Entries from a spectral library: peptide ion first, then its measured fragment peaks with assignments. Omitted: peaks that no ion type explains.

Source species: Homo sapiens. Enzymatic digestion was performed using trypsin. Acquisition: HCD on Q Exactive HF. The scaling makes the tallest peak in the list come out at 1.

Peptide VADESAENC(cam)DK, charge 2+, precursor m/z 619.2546
129.102:0.27 = y1-H2O
130.086:0.12 = y1-NH3
141.066:0.05 = internal SA-H2O
143.118:0.99 = a2
147.113:0.19 = y1
159.077:0.10 = internal SA
171.113:0.77 = b2
187.071:0.18 = internal AD
199.071:0.05 = internal ES-H2O
217.082:0.23 = internal ES
245.077:0.34 = internal DE
262.139:0.09 = y2
286.140:0.47 = b3
314.099:0.08 = internal DES-H2O
316.114:0.12 = internal ADE
332.109:0.07 = internal DES
387.187:0.07 = a4
390.108:0.05 = internal NC(cam)D
415.182:0.05 = b4
422.170:0.26 = y3
519.187:0.11 = y4-NH3
536.213:0.48 = y4
647.245:0.11 = y5-H2O
665.255:0.35 = y5
736.292:0.55 = y6
805.315:0.05 = y7-H2O
823.324:0.98 = y7
934.356:0.14 = y8-H2O
952.367:0.33 = y8
1049.382:0.09 = y9-H2O
1050.380:0.10 = y9-H2O iso1
1067.394:1.00 = y9
1120.415:0.05 = y10-H2O
1138.431:0.52 = y10
Probability: 99%